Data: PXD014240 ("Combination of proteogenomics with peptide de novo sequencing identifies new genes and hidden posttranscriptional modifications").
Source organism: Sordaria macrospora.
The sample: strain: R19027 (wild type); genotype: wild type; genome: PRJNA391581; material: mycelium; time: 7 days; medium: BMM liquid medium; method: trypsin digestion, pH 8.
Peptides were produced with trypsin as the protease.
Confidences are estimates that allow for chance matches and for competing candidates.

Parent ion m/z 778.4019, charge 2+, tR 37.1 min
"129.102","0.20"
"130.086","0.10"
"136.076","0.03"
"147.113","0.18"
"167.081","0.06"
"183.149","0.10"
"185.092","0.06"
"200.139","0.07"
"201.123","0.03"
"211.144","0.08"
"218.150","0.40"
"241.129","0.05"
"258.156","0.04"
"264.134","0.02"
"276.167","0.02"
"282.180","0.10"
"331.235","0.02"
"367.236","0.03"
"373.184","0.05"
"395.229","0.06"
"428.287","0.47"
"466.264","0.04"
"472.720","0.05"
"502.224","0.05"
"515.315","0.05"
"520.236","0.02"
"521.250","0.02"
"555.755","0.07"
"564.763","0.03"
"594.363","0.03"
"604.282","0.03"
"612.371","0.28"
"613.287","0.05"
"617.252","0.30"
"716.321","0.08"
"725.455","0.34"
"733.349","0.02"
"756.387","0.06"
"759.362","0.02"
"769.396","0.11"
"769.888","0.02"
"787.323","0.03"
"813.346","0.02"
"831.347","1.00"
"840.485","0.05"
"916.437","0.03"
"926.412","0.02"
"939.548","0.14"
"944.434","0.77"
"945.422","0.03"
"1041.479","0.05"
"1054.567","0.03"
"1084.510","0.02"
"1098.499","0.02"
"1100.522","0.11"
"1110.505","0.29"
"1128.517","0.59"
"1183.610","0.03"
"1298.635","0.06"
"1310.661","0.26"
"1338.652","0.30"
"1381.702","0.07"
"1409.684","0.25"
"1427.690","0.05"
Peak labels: 147.113: y1+, 218.150: y2+, 331.235: y3+, 428.287: y4+, 515.315: y5+, 612.371: y6+, 725.455: y7+, 840.485: y8+, 939.548: y9+, 1054.567: y10+, 1183.610: y11+, 1298.635: y12+, 258.156: b2+, 373.184: b3+, 502.224: b4+, 617.252: b5+, 716.321: b6+, 831.347: b7+, 944.434: b8+, 472.720: b8++, 1041.479: b9+, 521.250: b9++, 1128.517: b10+, 564.763: b10++, 613.287: b11++, 1338.652: b12+, 1409.684: b13+, 129.102: y1-H2O+, 130.086: y1-NH3+, 200.139: y2-H2O+, 201.123: y2-NH3+, 594.363: y6-H2O+, 241.129: b2-NH3+, 813.346: b7-H2O+, 926.412: b8-H2O+, 1110.505: b10-H2O+, 555.755: b10-H2O++, 604.282: b11-H2O++, 916.437: a8+, 1100.522: a10+, 1310.661: a12+, 1381.702: a13+, 769.396: precursor-H2O++, 769.888: precursor-NH3++, 167.081: int PS-H2O, 183.149: int LP-CO, 185.092: int PS, 211.144: int LP, 282.180: int PIA, 395.229: int LPSP, 466.264: int PSPIA
Best candidate: TRDEDVDLPSPIAK (near certain, 99%)
Modified residues: none
Formula: C66H110N18O25
Precursor mass error: +0.2 ppm
Cleavages seen: 12 of 13
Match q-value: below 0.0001
Protein: Uncharacterized protein (SMACR_04197, A0A8S8ZMU5)